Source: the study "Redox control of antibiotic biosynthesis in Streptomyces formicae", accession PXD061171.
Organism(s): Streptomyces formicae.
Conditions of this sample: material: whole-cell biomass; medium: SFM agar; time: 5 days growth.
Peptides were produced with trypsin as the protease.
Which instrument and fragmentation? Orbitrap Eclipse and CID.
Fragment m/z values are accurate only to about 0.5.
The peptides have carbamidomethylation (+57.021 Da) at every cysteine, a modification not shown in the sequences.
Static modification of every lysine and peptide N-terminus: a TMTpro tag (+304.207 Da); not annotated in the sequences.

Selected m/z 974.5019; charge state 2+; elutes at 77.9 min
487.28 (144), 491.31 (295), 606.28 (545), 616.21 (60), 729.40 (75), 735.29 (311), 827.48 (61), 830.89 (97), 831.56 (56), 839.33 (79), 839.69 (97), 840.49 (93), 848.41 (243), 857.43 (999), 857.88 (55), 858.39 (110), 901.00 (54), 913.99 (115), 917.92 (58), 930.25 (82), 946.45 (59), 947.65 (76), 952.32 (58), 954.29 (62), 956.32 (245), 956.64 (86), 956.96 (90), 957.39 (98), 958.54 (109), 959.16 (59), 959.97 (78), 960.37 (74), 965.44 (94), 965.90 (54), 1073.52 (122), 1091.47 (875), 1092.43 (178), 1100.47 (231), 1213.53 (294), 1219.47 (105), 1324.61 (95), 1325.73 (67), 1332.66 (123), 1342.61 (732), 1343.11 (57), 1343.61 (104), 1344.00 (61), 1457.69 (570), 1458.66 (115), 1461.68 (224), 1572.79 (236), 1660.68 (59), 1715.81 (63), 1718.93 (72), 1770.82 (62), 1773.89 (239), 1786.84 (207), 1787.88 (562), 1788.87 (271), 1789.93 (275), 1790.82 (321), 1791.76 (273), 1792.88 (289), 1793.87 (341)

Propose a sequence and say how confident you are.
- ADDEIQDQIEQAIR (0.99)

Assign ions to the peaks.
487.28	y4
616.21	y5
729.40	y6
857.43	y7
1100.47	y9
1213.53	y10
1342.61	y11
1457.69	y12
1572.79	y13
491.31	b2
606.28	b3
735.29	b4
848.41	b5
1091.47	b7
1219.47	b8
1332.66	b9
1461.68	b10
1660.68	b12
1773.89	b13
839.33	y7-H2O
1324.61	y11-H2O
958.54	b6-H2O
1073.52	b7-H2O
965.44	prec-H2O++
1092.43	b7 M+1
1458.66	y12 M+1

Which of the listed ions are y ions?
y4, y5, y6, y7, y9, y10, y11, y12 and y13.

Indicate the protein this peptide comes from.
NACHT N-terminal Helical domain-containing protein (KY5_0280, A0A291Q1D3), residues 381 to 394.